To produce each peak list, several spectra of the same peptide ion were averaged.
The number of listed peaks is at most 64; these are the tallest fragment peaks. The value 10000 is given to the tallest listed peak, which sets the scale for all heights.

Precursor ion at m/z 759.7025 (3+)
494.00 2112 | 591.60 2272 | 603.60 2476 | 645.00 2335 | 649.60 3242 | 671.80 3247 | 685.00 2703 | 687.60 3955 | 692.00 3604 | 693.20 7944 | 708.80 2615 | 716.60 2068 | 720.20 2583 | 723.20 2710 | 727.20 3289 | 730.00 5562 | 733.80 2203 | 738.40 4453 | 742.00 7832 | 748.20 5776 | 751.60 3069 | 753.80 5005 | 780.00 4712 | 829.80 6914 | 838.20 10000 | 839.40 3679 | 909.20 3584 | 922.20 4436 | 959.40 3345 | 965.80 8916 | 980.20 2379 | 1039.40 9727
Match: AQM[+15.9949]SGQVHVEVDAAPHQDLTK, probability 99%
Molecular formula: C95H153N29O34S
Theoretical neutral mass: 2276.0855 Da
Identified fragments: 591.60 b11^2, 649.60 b12^2, 685.00 b13^2, 720.20 b14^2, 753.80 precursor-18^3, 829.80 y15^2, 838.20 y7, 959.40 b18^2, 965.80 y18^2, 1039.40 y19^2

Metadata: Species of origin: Danio rerio. The technique used to fragment the peptides was CID. Fragment masses are of low resolution, good to about 0.5 m/z.